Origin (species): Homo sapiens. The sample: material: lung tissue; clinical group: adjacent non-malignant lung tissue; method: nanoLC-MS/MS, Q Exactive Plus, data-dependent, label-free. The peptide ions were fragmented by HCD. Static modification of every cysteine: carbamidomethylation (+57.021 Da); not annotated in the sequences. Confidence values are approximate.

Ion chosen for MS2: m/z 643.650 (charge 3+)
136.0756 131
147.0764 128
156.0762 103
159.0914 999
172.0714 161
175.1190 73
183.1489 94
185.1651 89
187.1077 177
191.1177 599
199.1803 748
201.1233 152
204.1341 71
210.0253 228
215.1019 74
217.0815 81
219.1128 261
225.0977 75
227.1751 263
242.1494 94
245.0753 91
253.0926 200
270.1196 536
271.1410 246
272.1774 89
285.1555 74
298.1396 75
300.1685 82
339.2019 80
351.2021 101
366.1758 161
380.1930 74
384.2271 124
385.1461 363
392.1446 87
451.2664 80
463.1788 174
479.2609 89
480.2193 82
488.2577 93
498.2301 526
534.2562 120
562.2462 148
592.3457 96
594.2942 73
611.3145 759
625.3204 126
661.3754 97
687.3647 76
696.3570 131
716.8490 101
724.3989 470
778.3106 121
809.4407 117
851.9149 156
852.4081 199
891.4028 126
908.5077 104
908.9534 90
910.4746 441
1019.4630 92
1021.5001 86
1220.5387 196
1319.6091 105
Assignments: 270.1196 [y2 +HN]; 385.1461 [y3 +D]; 498.2301 [y4 +L]; 611.3145 [y5 +I]; 724.3989 [y6 +L]; 910.4746 [y7 +W]; 219.1128 [b2 +AF]; 463.1788 [b4 +EN(deam)]; 562.2462 [b5 +V]; 778.3106 [b7 +TD]; 891.4028 [b8 +L]; 1019.4630 [b9 +Q]; 253.0926 [y2-NH3]; 480.2193 [y4-H2O]; 594.2942 [y5-NH3]; 1021.5001 [y8-NH3]; 625.3204 [y10-NH3 2+]; 191.1177 [a2]; 534.2562 [a5]; 187.1077 [internal N(deam)V-CO]; 199.1803 [internal LI-CO]; 201.1233 [internal VT]; 215.1019 [internal N(deam)V]; 217.0815 [internal TD]; 227.1751 [internal LI]; 242.1494 [internal LQ]; 245.0753 [internal EN(deam)]; 272.1774 [internal WL-CO]; 300.1685 [internal WL]; 366.1758 [internal LDH]; 392.1446 [internal FEN(deam)]; 479.2609 [internal ILDH]; 159.0914 [imm. W]
Candidate peptides: {"AFEN(deam)VTDLQWLILDHN": "99%"}
Modifications: deamidation on N4; Chemical formula: C88H129N21O28; Calculated mass: 1927.9316 Da; Order not shown by the fragments: A1-F2, E3-N4, T6-D7, H15-N16